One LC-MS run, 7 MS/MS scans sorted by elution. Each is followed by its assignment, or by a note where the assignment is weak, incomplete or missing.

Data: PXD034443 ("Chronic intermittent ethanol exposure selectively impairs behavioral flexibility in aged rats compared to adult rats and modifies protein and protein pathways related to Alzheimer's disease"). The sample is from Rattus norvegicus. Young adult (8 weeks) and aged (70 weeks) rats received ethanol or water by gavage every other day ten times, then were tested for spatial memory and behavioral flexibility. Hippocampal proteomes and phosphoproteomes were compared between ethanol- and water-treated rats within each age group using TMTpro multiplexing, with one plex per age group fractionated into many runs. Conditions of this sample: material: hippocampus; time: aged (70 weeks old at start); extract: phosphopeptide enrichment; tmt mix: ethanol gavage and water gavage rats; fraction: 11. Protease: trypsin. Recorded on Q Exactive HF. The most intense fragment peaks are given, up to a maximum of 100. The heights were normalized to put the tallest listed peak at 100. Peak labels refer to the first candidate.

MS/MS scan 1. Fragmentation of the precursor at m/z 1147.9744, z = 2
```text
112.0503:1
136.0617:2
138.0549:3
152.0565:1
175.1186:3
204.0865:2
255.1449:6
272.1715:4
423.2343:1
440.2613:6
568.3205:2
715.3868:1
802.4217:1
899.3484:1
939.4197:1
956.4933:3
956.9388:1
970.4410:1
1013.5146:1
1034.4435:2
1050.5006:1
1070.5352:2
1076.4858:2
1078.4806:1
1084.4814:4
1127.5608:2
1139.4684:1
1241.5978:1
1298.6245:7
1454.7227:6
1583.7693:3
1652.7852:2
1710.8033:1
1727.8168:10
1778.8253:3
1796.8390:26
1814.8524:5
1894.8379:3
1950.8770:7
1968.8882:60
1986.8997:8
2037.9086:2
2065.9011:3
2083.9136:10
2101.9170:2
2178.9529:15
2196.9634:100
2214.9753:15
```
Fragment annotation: y1 = 175.1186; y2 = 272.1715; y4 = 440.2613; y5 = 568.3205; y6 = 715.3868; y7 = 802.4217; y9 = 956.4933; y10 = 1013.5146; y11 = 1070.5352; y12 = 1127.5608; y14 = 1241.5978; y15 = 1298.6245; y16 = 1454.7227; y17 = 1583.7693; y19 = 1727.8168; y2-NH3 = 255.1449; y4-NH3 = 423.2343; y18-H2O = 1652.7852; y19-NH3 = 1710.8033; y20-H3PO4 = 1796.8390; y22-H3PO4 = 1968.8882; y23-H3PO4 = 2083.9136; b9-H3PO4 = 899.3484; parent-NH3^2 = 1139.4684
Rank 1: (ac)-ADGDS(ph)GSERGGGGGGPGSFQPAPR - very likely or (ac)-ADGDSGS(ph)ERGGGGGGPGSFQPAPR - long shot
The fragments leave the site open.
Molecular formula: C89H136N31O39P
Calculated monoisotopic mass: 2293.9349 Da
Explained intensity: 47%
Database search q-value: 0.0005

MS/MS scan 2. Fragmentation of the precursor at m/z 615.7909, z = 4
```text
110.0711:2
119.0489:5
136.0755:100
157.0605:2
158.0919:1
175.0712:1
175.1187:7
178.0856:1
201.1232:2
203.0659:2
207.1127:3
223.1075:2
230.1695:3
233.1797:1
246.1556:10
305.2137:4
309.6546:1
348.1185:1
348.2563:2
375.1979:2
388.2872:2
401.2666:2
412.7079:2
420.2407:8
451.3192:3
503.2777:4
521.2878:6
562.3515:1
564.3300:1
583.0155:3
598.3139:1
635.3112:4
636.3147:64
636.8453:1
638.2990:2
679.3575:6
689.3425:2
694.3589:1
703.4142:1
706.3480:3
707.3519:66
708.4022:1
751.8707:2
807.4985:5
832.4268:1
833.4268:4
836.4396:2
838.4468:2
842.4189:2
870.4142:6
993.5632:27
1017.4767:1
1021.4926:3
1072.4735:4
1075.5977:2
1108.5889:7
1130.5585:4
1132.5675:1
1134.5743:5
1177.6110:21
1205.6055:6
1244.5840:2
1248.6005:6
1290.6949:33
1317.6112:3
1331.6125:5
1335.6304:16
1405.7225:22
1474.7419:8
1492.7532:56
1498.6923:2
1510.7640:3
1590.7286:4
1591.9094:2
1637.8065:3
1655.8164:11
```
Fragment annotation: y1 = 175.1187; y2 = 246.1556; y3 = 375.1979; y4 = 807.4985; y6 = 993.5632; y7 = 1108.5889; y8^2 = 638.2990; y11 = 1590.7286; b1 = 420.2407; b2 = 521.2878; b3 = 636.3147; b4 = 707.3519; b5 = 870.4142; b7 = 1072.4735; y1-NH3 = 158.0919; y8-H3PO4 = 1177.6110; y9-H3PO4 = 1290.6949; y10-H3PO4 = 1405.7225; y11-H3PO4 = 1492.7532; y12-H3PO4 = 1655.8164; b2-H2O = 503.2777; b4-H2O = 689.3425; a4 = 679.3575; a5 = 842.4189; int. SD-CO = 175.0712; int. SD = 203.0659; int. EK(tmtpro) = 562.3515; imm. Y = 136.0755; cleaved tag = 305.2137
Rank 1: (tmtpro)-DTDAYSDLS(ph)DGEK(tmtpro)EAR - near certain
Molecular formula: C87[13C]14H161N22[15N]4O42P
Calculated monoisotopic mass: 2459.1350 Da
Explained intensity: 79%
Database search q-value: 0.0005
Organism: Rattus norvegicus

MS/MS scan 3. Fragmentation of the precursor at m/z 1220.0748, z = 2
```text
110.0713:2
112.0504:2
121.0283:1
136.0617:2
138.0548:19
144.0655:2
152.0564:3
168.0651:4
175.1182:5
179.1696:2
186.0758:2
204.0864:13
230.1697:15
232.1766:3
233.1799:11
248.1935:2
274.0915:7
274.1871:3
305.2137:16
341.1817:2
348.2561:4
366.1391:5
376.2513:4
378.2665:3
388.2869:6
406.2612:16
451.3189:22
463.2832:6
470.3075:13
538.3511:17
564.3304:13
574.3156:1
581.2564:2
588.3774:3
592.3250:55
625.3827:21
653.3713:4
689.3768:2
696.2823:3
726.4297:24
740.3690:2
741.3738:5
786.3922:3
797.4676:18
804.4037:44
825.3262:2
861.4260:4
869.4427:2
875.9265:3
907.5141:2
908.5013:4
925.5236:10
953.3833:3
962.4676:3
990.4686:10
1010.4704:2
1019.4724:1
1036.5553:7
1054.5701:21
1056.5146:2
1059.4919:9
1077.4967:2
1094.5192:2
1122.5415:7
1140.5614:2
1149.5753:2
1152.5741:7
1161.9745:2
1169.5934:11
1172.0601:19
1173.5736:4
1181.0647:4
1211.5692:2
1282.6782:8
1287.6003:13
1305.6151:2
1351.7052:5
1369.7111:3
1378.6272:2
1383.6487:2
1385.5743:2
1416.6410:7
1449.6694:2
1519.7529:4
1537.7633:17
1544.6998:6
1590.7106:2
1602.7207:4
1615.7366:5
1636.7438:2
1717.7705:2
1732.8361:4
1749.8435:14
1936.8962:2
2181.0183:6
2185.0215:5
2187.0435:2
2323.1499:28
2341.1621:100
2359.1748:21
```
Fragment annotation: y1 = 451.3189; y2 = 538.3511; y3 = 625.3827; y4 = 726.4297; y5 = 797.4676; y6 = 925.5236; y7 = 1054.5701; y8 = 1169.5934; y9 = 1282.6782; y10 = 1449.6694; b1 = 406.2612; b2 = 463.2832; b3 = 592.3250; b4 = 689.3768; b5 = 804.4037; b6 = 861.4260; b7 = 990.4686; b10 = 1385.5743; y6-H2O = 907.5141; y6-NH3 = 908.5013; y7-H2O = 1036.5553; y8-NH3 = 1152.5741; y10-H3PO4 = 1351.7052; y12-H3PO4 = 1537.7633; y14-H3PO4 = 1749.8435; b3-H2O = 574.3156; b5-H2O = 786.3922; b8-H3PO4 = 1059.4919; b10-H3PO4 = 1287.6003; b11-H3PO4 = 1416.6410; b12-H3PO4 = 1544.6998; b13-H3PO4 = 1615.7366; a1 = 378.2665; a3 = 564.3304; a7 = 962.4676; parent-NH3^2 = 1211.5692; cleaved tag = 305.2137
Rank 1: (tmtpro)-TGEPDGES(ph)LDEQATSSK(tmtpro) - near certain
Molecular formula: C85[13C]14H162N21[15N]4O43P
Calculated monoisotopic mass: 2438.1347 Da
Explained intensity: 52%
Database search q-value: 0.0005
Organism: Rattus norvegicus

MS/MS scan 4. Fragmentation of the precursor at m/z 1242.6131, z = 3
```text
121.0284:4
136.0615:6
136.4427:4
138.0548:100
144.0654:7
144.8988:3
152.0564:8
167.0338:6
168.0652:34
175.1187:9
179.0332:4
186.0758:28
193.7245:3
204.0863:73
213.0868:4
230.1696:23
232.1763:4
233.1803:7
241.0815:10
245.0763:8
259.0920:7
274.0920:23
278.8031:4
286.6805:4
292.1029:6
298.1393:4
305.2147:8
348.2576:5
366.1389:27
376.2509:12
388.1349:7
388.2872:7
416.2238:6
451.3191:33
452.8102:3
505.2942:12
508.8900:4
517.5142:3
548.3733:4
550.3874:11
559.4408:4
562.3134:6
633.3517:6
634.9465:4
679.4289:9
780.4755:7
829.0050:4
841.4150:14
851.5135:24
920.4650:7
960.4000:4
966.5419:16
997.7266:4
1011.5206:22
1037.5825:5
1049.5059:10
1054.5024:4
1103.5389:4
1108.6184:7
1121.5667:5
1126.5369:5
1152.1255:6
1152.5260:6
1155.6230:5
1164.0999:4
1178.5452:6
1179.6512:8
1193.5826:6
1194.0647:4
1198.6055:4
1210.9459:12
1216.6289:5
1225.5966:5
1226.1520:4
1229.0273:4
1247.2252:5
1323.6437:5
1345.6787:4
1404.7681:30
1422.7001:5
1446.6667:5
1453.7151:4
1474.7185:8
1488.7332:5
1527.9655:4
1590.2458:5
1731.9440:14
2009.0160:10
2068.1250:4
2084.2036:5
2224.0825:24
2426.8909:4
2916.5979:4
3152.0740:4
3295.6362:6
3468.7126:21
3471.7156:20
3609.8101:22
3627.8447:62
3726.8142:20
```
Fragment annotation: y1 = 451.3191; y2 = 550.3874; y3 = 679.4289; y4 = 780.4755; y5 = 851.5135; y6 = 966.5419; y7 = 1037.5825; y8 = 1108.6184; y9 = 1179.6512; y11 = 1404.7681; y16^2 = 1155.6230; b1 = 376.2509; b2 = 505.2942; b3 = 562.3134; b4 = 633.3517; b7 = 920.4650; b8 = 1049.5059; b9 = 1178.5452; b12-H3PO4 = 1446.6667; b16-H3PO4 = 2224.0825; b16-H2O^2 = 1152.5260; a1 = 348.2576; int. EEE = 388.1349; cleaved tag = 305.2147
Rank 1: (tmtpro)-AEGAGTEEEGT(ph)QK(tmtpro)ESEPQAAADATEVK(tmtpro) - very likely or (tmtpro)-AEGAGTEEEGTQK(tmtpro)ES(ph)EPQAAADATEVK(tmtpro) - long shot
The fragments leave the site open.
Molecular formula: C134[13C]21H253N34[15N]6O62P
Calculated monoisotopic mass: 3724.8138 Da
Explained intensity: 25%
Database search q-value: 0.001
Organism: Rattus norvegicus

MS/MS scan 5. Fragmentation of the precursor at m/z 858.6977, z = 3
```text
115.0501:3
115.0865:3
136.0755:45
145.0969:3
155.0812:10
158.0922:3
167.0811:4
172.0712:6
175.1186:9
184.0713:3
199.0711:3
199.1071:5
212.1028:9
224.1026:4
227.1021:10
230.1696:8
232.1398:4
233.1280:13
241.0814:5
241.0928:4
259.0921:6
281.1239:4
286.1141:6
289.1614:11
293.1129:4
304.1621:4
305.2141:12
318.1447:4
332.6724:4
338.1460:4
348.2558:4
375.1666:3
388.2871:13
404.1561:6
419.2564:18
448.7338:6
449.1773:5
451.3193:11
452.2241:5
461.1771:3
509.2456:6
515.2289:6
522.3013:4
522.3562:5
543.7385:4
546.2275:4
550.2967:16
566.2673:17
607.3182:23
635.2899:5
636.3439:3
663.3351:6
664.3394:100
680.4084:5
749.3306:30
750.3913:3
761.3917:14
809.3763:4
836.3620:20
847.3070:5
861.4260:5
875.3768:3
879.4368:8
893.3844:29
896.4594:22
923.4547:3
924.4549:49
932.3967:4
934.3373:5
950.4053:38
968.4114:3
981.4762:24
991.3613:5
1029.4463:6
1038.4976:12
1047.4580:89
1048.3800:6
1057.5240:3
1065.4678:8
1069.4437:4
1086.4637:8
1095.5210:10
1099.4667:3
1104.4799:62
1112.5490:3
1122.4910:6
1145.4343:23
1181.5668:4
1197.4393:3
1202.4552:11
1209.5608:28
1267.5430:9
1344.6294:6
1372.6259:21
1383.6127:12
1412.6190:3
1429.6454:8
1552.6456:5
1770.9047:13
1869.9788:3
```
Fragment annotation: y1 = 175.1186; y2 = 232.1398; y3 = 289.1614; y4 = 452.2241; y5 = 509.2456; y6 = 566.2673; y9 = 847.3070; y10 = 934.3373; y11 = 991.3613; y12 = 1048.3800; y13 = 1145.4343; y14 = 1202.4552; b1 = 419.2564; b2 = 550.2967; b3 = 607.3182; b4 = 664.3394; b5 = 761.3917; b6 = 924.4549; b7 = 981.4762; b8 = 1038.4976; b9 = 1095.5210; b10 = 1209.5608; b11 = 1372.6259; b12 = 1429.6454; y1-NH3 = 158.0922; y7-H3PO4 = 635.2899; y7-H3PO4^2 = 318.1447; y9-H3PO4 = 749.3306; y9-H3PO4^2 = 375.1666; y10-H3PO4 = 836.3620; y11-H3PO4 = 893.3844; y12-H3PO4 = 950.4053; y13-H3PO4 = 1047.4580; y14-H3PO4 = 1104.4799; y15-H3PO4 = 1267.5430; y19-H3PO4 = 1552.6456; b12-NH3 = 1412.6190; a2 = 522.3013; a4 = 636.3439; a6 = 896.4594; a10 = 1181.5668; a11 = 1344.6294; int. GG = 115.0501; int. GP = 155.0812; int. GN = 172.0712; int. GGP = 212.1028; int. GGGN = 286.1141; int. PYGGGN = 546.2275; imm. Y = 136.0755; cleaved tag = 305.2141
Rank 1: (tmtpro)-NMGGPYGGGNYGPGGSGGS(ph)GGYGGR - near certain
Molecular formula: C98[13C]7H154N31[15N]2O39PS
Calculated monoisotopic mass: 2573.0716 Da
Explained intensity: 76%
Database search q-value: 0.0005
Organism: Rattus norvegicus

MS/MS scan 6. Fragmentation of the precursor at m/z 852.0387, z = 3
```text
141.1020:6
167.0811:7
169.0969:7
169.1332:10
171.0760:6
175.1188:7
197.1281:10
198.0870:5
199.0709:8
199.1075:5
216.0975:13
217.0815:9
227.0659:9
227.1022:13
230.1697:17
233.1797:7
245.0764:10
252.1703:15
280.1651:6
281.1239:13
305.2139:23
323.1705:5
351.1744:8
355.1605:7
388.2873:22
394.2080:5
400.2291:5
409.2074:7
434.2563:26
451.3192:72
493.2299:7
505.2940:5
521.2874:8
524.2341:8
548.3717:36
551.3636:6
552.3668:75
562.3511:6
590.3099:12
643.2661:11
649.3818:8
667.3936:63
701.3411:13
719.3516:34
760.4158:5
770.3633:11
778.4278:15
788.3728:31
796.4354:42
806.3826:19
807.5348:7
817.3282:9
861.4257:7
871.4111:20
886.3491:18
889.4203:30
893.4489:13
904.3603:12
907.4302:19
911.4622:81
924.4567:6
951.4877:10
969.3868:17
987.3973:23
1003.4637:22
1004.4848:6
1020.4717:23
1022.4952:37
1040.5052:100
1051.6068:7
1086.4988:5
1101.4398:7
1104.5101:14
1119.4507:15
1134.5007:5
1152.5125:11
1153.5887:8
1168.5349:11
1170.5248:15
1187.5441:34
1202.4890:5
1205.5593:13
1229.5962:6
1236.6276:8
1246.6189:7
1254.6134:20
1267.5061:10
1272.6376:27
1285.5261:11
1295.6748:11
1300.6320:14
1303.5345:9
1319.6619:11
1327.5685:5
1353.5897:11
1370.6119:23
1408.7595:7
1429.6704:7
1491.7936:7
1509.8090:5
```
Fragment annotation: y1 = 451.3192; y2 = 552.3668; y3 = 667.3936; y4 = 796.4354; y5 = 911.4622; y6 = 1040.5052; y7 = 1153.5887; b1 = 434.2563; b2 = 521.2874; b4 = 817.3282; b5 = 904.3603; b7 = 1119.4507; y3-H2O = 649.3818; y4-H2O = 778.4278; y5-H2O = 893.4489; y6-H2O = 1022.4952; y8-H3PO4 = 1236.6276; b3-H3PO4 = 590.3099; b4-H3PO4 = 719.3516; b5-H3PO4 = 806.3826; b5-H2O = 886.3491; b6-H3PO4 = 907.4302; b6-H2O = 987.3973; b7-H2O = 1101.4398; b8-H2O = 1202.4890; b9-H3PO4 = 1303.5345; int. TN-H2O = 198.0870; int. ES-H2O = 199.0709; int. TN = 216.0975; int. ES = 217.0815; int. ED-H2O = 227.0659; int. ED = 245.0764; cleaved tag = 305.2139
Rank 1: (tmtpro)-ESS(ph)ESTNTT(ph)IEDEDTK(tmtpro) - toss-up or (tmtpro)-ESS(ph)ESTNT(ph)TIEDEDTK(tmtpro) - long shot
The fragments leave the site open.
Organism: Rattus norvegicus

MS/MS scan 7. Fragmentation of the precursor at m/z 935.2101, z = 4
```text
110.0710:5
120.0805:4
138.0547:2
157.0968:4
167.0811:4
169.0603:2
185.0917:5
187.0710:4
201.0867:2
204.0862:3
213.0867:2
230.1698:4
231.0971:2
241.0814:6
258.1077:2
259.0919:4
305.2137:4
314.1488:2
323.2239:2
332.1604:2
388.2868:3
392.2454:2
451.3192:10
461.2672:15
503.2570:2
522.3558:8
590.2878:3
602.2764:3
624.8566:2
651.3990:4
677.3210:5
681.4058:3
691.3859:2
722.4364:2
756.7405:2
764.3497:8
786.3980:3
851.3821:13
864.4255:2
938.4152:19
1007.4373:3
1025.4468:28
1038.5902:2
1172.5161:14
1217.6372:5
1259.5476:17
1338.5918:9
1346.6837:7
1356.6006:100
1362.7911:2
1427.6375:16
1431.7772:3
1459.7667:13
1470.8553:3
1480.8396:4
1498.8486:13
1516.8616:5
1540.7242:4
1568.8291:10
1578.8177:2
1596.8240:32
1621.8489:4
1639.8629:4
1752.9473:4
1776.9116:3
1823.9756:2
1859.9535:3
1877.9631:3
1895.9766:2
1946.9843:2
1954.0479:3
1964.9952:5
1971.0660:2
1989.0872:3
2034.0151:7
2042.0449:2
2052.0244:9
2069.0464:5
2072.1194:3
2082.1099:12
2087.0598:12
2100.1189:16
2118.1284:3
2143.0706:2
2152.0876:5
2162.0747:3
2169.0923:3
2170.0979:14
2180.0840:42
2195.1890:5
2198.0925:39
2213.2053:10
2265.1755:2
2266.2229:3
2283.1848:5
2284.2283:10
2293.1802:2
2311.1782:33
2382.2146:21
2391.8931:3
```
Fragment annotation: y5 = 503.2570; y6 = 590.2878; y7 = 677.3210; y8 = 764.3497; y9 = 851.3821; y10 = 938.4152; y11 = 1025.4468; y12 = 1172.5161; y13 = 1259.5476; y14 = 1356.6006; y15 = 1427.6375; y16 = 1540.7242; b1 = 392.2454; b5 = 1217.6372; b6 = 1346.6837; b7 = 1459.7667; b8 = 1596.8240; b11 = 1895.9766; b14 = 2198.0925; b15 = 2311.1782; b16 = 2382.2146; y11-H2O = 1007.4373; y14-H2O = 1338.5918; b2-H3PO4 = 461.2672; b6-H3PO4^2 = 624.8566; b8-H3PO4 = 1498.8486; b8-H2O = 1578.8177; b10-H2O = 1776.9116; b11-H2O = 1877.9631; b12-H2O = 1964.9952; b13-H2O = 2052.0244; b14-H3PO4 = 2100.1189; b14-H2O = 2180.0840; b15-H3PO4 = 2213.2053; b15-H2O = 2293.1802; b16-H3PO4 = 2284.2283; a7 = 1431.7772; a8 = 1568.8291; a14 = 2170.0979; a15 = 2283.1848; int. PS-CO = 157.0968; int. PS-H2O = 167.0811; int. PS = 185.0917; int. EE-CO = 231.0971; int. EE-H2O = 241.0814; int. EE = 259.0919; int. PSF-H2O = 314.1488; int. PSF = 332.1604; int. PTTSSQ = 602.2764; int. PK(tmtpro)EELH = 1038.5902; imm. H = 110.0710; imm. F = 120.0805; cleaved tag = 305.2137
Rank 1: (tmtpro)-SS(ph)PK(tmtpro)EELHPTTSSQLAPSFSSSSSSSSGPR - near certain
Molecular formula: C142[13C]14H252N39[15N]4O60P
Calculated monoisotopic mass: 3736.8078 Da
Explained intensity: 78%
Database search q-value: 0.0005